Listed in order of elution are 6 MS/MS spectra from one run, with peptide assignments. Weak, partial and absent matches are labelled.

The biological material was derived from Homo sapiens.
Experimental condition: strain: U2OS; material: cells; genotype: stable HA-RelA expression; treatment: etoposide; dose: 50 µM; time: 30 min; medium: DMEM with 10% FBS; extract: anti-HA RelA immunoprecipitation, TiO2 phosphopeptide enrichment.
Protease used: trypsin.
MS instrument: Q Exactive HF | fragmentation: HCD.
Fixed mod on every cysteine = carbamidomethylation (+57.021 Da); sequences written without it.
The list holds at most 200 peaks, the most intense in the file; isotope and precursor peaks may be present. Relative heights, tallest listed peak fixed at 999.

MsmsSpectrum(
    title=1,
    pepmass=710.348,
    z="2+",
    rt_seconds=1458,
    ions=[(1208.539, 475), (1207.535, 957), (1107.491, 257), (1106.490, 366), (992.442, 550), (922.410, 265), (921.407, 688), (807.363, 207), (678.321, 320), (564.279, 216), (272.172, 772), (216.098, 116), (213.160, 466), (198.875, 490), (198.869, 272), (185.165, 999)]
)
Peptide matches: no peptide assigned

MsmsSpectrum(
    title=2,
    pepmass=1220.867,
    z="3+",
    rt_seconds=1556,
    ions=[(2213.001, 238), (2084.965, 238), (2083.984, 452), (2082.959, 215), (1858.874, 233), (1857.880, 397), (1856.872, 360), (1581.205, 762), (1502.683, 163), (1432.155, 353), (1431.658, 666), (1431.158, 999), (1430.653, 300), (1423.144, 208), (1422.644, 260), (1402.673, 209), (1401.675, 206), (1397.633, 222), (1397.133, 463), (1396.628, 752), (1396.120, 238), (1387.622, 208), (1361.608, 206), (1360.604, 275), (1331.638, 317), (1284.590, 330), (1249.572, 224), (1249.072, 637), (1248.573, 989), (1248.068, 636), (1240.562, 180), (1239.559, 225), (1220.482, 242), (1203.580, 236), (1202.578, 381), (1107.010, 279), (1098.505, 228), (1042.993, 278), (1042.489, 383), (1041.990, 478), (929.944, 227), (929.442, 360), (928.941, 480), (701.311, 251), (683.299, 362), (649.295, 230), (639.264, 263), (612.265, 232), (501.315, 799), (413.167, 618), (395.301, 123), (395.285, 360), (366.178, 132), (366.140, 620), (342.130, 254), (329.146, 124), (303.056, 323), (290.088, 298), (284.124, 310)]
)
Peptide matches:
  AQETEAAPS[Phospho]QAPADEPEPESAAAQSQENQDTRPK with an M+2 precursor | 55%
  other | 45%
Identified fragments: 284.124 is int PAD; 329.146 is b(3); 342.130 is int DEP; 413.167 is b(4)-17; 501.315 is y(4); 612.265 is b(6)-18; 639.264 is int PADEPE; 683.299 is b(7)-18; 701.311 is b(7); 928.941 is y(17)^2; 929.442 is y(17)^2 M+1; 929.944 is y(17)^2 M+2; 1041.990 is y(19)^2; 1042.489 is y(19)^2 M+1; 1042.993 is y(19)^2 M+2; 1202.578 is y(10); 1203.580 is y(10) M+1; 1239.559 is y(23)-17^2; 1248.068 is y(23)^2; 1248.573 is y(23)^2 M+1; 1249.072 is y(23)^2 M+2; 1249.572 is y(23)^2 M+3; 1401.675 is y(12); 1402.673 is y(12) M+1; 1430.653 is y(27)-98^2; 1431.158 is y(27)-98^2 M+1; 1431.658 is y(27)-98^2 M+2; 1432.155 is y(27)-98^2 M+3; 1856.872 is y(17); 1857.880 is y(17) M+1; 1858.874 is y(17) M+2; 2082.959 is y(19)

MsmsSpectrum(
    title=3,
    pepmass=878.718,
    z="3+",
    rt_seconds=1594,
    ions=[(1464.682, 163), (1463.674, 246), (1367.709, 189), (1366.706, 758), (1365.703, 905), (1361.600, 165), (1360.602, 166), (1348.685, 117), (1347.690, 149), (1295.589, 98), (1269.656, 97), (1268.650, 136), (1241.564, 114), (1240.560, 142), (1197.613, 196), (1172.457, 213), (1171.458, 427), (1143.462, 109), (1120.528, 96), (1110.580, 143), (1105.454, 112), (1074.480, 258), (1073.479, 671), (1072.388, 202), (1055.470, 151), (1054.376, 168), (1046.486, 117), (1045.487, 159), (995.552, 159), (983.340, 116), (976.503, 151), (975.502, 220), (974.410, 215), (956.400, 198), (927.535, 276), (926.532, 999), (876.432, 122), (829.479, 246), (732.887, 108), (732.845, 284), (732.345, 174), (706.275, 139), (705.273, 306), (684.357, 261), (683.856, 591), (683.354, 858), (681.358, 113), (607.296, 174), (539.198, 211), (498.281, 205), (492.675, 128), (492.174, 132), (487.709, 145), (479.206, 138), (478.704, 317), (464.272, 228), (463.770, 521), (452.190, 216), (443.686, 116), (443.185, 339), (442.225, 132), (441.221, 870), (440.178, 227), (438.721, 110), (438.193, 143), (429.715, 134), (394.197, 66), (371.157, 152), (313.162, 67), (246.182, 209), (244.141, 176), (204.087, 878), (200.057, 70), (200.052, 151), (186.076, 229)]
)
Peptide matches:
  RSS[Phospho]QPS[Phospho]PTAVPASDS[Phospho]PPTKQEVK | 75%
  RS[Phospho]SQPS[Phospho]PTAVPASDS[Phospho]PPTKQEVK | 25%
The fragments leave the site open.
Identified fragments (top candidate): 244.141 is b(2); 246.182 is y(2); 313.162 is b(3)-98; 371.157 is int PASD; 441.221 is b(4)-98; 442.225 is b(4)-98 M+1; 452.190 is b(8)-98^2; 463.770 is y(8)^2; 464.272 is y(8)^2 M+1; 487.709 is b(9)-98^2; 492.174 is b(8)-18^2; 492.675 is b(8)-18^2 M+1; 498.281 is y(9)-98^2; 539.198 is b(4); 681.358 is int PPTKQE; 683.354 is y(13)-98^2; 683.856 is y(13)-98^2 M+1; 684.357 is y(13)-98^2 M+2; 705.273 is b(6)-98; 706.275 is b(6)-98 M+1; 732.345 is y(13)^2; 732.845 is y(13)^2 M+1; 732.887 is y(14)-98^2; 829.479 is y(7); 926.532 is y(8); 927.535 is y(8) M+1; 974.410 is b(9)-98; 983.340 is b(8)-18; 995.552 is y(9)-98; 1054.376 is b(9)-18; 1072.388 is b(9); 1073.479 is b(10)-98; 1074.480 is b(10)-98 M+1; 1110.580 is y(10)-98; 1143.462 is a(10); 1171.458 is b(10); 1172.457 is b(10) M+1; 1197.613 is y(11)-98; 1268.650 is y(12)-98; 1269.656 is y(12)-98 M+1; 1295.589 is y(11); 1365.703 is y(13)-98; 1366.706 is y(13)-98 M+1; 1367.709 is y(13)-98 M+2; 1463.674 is y(13); 1464.682 is y(13) M+1

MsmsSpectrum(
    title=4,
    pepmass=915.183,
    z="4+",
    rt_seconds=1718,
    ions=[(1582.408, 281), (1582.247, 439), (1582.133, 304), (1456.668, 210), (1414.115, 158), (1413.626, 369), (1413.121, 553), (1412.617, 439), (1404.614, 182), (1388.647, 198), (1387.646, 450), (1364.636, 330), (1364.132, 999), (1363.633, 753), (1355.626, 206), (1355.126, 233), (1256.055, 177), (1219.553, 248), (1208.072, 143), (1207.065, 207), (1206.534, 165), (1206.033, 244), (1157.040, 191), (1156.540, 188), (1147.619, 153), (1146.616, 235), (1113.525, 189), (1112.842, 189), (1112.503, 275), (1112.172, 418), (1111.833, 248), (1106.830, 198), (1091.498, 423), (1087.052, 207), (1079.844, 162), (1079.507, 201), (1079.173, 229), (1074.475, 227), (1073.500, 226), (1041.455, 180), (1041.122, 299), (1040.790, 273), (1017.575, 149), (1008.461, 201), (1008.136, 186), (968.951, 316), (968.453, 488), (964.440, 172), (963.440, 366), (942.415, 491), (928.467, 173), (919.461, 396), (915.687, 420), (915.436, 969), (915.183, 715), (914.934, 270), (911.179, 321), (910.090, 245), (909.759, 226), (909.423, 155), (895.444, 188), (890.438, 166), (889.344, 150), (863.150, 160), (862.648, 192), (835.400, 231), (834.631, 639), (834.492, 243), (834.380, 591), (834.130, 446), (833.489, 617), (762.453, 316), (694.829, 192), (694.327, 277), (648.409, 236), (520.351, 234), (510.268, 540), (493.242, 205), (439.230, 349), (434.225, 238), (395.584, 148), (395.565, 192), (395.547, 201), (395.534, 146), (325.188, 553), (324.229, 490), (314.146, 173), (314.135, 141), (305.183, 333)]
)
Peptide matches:
  LPLPVQNAPSETSEEEPKRS[Phospho]PAQQESNQAEASK with an M+1 precursor | 98%
Identified fragments: 305.183 is y(3); 314.135 is int PSE; 314.146 is int QNA; 324.229 is b(3); 325.188 is int PVQ; 434.225 is y(4); 439.230 is int PVQN; 510.268 is int PVQNA; 520.351 is b(5); 648.409 is b(6); 694.327 is y(13)^2; 694.829 is y(13)^2 M+1; 762.453 is b(7); 833.489 is b(8); 834.130 is y(30)^4; 834.380 is y(30)^4 M+1; 834.492 is b(8) M+1; 834.631 is y(30)^4 M+2; 890.438 is precursor-98^4; 914.934 is precursor^4; 915.183 is precursor^4 M+1; 915.436 is precursor^4 M+2; 915.687 is precursor^4 M+3; 919.461 is y(17)-98^2; 963.440 is y(9); 964.440 is y(9) M+1; 968.453 is y(17)^2; 968.951 is y(17)^2 M+1; 1017.575 is b(10); 1074.475 is y(10)-17; 1091.498 is y(10); 1111.833 is y(30)^3; 1112.172 is y(30)^3 M+1; 1112.503 is y(30)^3 M+2; 1112.842 is y(30)^3 M+3; 1146.616 is b(11); 1147.619 is b(11) M+1; 1156.540 is y(21)-98^2; 1157.040 is y(21)-98^2 M+1; 1207.065 is y(22)-98^2; 1219.553 is y(11); 1256.055 is y(22)^2; 1363.633 is y(25)-98^2; 1364.132 is y(25)-98^2 M+1; 1364.636 is y(25)-98^2 M+2; 1387.646 is y(13); 1388.647 is y(13) M+1; 1412.617 is y(25)^2; 1413.121 is y(25)^2 M+1; 1413.626 is y(25)^2 M+2; 1456.668 is y(14)-98

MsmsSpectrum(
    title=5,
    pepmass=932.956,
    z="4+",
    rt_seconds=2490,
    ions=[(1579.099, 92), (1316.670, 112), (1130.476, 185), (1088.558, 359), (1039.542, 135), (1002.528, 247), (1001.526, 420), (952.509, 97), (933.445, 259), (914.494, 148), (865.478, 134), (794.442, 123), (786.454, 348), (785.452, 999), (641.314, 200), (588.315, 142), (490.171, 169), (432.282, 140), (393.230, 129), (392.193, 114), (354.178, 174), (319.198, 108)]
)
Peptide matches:
  LVSPPASAAASSPSSSPS[Phospho]PQPVSELDLSSEPQQLTAK with an M+1 precursor | 30%
  LVSPPASAAASSPSSS[Phospho]PSPQPVSELDLSSEPQQLTAK with an M+1 precursor | 30%
  LVSPPASAAASSPSSSPSPQPVS[Phospho]ELDLSSEPQQLTAK with an M+1 precursor | 10%
  LVSPPASAAASSPSS[Phospho]SPSPQPVSELDLSSEPQQLTAK with an M+1 precursor | 10%
  other | 20%
The fragments leave the site open.
Identified fragments (top candidate): 319.198 is y(3); 354.178 is int PQQ; 393.230 is y(7)^2; 432.282 is y(4); 490.171 is int PS[Phospho]PQ; 641.314 is int PVSELD; 785.452 is y(7); 786.454 is y(7) M+1; 794.442 is b(9); 865.478 is b(10); 914.494 is y(8); 952.509 is b(11); 1001.526 is y(9); 1002.528 is y(9) M+1; 1039.542 is b(12); 1088.558 is y(10); 1316.670 is y(12)

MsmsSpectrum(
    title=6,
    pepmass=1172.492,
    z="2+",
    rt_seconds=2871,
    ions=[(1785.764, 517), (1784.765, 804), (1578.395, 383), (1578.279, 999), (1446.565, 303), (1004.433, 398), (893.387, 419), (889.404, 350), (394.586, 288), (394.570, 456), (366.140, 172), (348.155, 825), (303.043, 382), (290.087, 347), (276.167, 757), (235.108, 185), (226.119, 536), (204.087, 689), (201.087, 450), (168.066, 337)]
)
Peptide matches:
  AEFIPQLES[Phospho]EDDTSYFDTR with an M+1 precursor | 90%
Identified fragments: 201.087 is b(2); 226.119 is int PQ; 276.167 is y(2); 348.155 is b(3); 889.404 is y(7); 1004.433 is y(8); 1446.565 is y(12)-98; 1784.765 is y(15)-98; 1785.764 is y(15)-98 M+1